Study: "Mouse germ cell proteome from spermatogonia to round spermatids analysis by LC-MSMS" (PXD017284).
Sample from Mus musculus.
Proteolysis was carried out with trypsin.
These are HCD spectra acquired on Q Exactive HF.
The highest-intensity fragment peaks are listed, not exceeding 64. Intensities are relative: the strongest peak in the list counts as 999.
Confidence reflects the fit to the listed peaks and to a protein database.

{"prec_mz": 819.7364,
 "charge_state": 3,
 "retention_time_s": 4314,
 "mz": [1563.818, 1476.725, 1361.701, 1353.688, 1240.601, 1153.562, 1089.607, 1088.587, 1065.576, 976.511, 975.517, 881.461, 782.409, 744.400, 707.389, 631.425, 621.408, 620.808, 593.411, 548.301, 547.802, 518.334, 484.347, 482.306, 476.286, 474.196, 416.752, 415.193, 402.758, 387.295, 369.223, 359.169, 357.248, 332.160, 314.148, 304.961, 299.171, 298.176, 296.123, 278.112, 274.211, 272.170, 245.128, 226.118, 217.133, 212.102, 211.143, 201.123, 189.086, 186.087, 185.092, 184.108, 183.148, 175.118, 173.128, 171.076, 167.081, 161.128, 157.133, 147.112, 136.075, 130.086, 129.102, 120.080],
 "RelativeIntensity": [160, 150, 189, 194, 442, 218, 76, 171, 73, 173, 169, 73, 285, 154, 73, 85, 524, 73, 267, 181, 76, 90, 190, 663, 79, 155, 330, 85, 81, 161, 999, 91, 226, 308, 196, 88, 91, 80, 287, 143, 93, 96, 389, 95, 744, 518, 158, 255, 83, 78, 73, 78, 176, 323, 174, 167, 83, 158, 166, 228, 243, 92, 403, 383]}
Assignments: y1 175.12, y2 272.17, y3 369.22, y4 482.31, y5++ 299.17, y6 744.40, y7 881.46, y10 1153.56, y11 1240.60, y11++ 620.81, y12 1353.69, y14 1563.82, y14++ 782.41, b3-H2O 296.12, a2 189.09, internal SPL 298.18, internal SPF-H2O 314.15, internal SPF 332.16, imm. F 120.08
Proposed peptide: ESPFSTSASPLLSGSQHFDIPPR
Match probability: 99%
Elemental formula: C109H165N29O36
Precursor error: -4.0 ppm